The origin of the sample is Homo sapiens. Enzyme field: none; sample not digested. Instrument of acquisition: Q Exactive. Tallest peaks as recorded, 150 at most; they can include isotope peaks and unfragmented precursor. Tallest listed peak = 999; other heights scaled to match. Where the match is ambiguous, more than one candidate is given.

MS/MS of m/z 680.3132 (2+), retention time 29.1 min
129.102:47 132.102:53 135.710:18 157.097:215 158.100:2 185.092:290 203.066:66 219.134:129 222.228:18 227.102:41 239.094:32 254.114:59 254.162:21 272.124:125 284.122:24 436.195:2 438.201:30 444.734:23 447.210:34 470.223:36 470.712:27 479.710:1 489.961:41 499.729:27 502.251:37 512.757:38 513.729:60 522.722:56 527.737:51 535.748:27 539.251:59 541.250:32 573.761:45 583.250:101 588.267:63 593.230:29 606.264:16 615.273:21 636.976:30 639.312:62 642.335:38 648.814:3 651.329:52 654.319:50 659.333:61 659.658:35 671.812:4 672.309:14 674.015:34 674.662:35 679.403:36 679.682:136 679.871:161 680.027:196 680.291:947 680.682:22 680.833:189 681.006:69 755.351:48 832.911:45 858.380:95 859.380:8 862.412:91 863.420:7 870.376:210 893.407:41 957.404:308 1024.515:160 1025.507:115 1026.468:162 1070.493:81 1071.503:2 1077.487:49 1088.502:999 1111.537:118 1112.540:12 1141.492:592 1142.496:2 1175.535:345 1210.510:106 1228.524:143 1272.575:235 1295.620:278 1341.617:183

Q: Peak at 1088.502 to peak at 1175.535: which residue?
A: A gap of 87.033 fits serine (S), residue mass 87.032.

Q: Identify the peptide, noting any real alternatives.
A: SPSPERM(ox)GPADSL
Confidence: secure, 99%

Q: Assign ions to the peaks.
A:
  132.10 y1 +L
  219.13 y2 +S
  502.25 y5 +PAD
  862.41 y8 +RM(ox)G
  1088.50 y10 +PE
  1175.54 y11 +S
  588.27 y11(2+)
  1272.58 y12 +P
  185.09 b2 +SP
  272.12 b3 +S
  654.32 b6 +PER
  858.38 b8 +M(ox)G
  1026.47 b10 +PA
  513.73 b10(2+)
  1141.49 b11 +D
  1228.52 b12 +S
  1070.49 y10-H2O
  535.75 y10-H2O(2+)
  1111.54 y11-CH4SO
  254.11 b3-H2O
  1210.51 b12-H2O
  157.10 a2
  203.07 DS internal
  227.10 PE internal
  284.12 PAD internal
  158.10 a2 iso1
  859.38 b8 iso1
  863.42 y8 iso1
  1071.50 y10-H2O iso1
  1112.54 y11-CH4SO iso1
  1142.50 b11 iso1

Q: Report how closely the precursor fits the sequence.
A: The calculated value is m/z 680.3141, and the resulting error is -1.3 ppm.

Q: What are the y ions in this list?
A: y1, y2, y5, y8, y10, y11 and y12.